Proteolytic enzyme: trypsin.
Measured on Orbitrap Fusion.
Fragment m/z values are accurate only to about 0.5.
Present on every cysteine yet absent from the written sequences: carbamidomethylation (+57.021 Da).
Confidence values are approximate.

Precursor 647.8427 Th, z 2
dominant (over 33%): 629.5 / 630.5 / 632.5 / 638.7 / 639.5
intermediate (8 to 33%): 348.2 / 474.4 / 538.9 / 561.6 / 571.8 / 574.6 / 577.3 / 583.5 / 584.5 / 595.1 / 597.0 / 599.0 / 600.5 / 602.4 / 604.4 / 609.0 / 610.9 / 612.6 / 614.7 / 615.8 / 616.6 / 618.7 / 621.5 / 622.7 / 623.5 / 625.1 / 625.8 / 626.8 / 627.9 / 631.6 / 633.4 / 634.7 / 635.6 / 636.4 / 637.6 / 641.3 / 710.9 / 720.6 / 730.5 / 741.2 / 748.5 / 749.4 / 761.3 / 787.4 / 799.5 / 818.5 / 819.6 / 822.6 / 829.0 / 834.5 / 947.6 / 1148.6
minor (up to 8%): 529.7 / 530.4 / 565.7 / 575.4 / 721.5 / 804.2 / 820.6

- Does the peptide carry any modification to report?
  No, nothing to report.

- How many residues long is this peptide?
  Peptide length = 11 residues.

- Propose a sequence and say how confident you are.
  FAELNSPNKFK
Chance of being right: 0.99

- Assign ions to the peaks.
  b3 348.2, y8^2 474.4, y9^2 538.9, b5 575.4, precursor-H2O^2 638.7, y6 720.6, y6 iso1 721.5, y7 834.5, y8 947.6, b10 1148.6

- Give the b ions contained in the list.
  b3, b5 and b10.

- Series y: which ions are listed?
  y6, y7, y8 and y9.

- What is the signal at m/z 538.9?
  The peak at m/z 538.9 belongs to y9^2, i.e. the last 9 residues (ELNSPNKFK), charge 2+.